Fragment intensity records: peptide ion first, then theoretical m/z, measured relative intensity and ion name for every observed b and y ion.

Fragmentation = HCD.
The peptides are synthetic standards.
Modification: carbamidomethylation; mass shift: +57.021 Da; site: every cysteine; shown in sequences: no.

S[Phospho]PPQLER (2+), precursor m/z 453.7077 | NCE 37
175.119 31.0 (y1)
304.162 5.0 (y2)
321.682 12.0 (y5++)
370.208 12.0 (y6++)
417.246 15.0 (y3)
545.304 49.0 (y4)
642.357 100.0 (y5)
739.410 3.0 (y6)

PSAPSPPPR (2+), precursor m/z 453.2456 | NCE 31
175.119 2.0 (y1)
185.092 23.0 (b2)
233.642 13.0 (y4++)
256.129 16.0 (b3)
272.172 2.0 (y2)
277.158 1.0 (y5++)
325.685 19.0 (y6++)
361.203 3.0 (y7++)
369.224 5.0 (y3)
466.277 29.0 (y4)
553.309 17.0 (y5)
650.362 100.0 (y6)
721.399 22.0 (y7)
808.431 36.0 (y8)

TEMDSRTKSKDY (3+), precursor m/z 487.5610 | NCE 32
182.081 6.0 (y1)
231.098 29.0 (b2)
297.108 7.0 (y2)
425.203 5.0 (y3)
492.759 58.0 (y8++)
512.235 6.0 (y4)
550.273 24.0 (y9++)
582.788 2.0 (b10++)
615.793 100.0 (y10++)
640.301 3.0 (b11++)
680.314 35.0 (y11++)
741.378 1.0 (y6)
949.441 1.0 (b8)
984.511 2.0 (y8)
1099.538 2.0 (y9)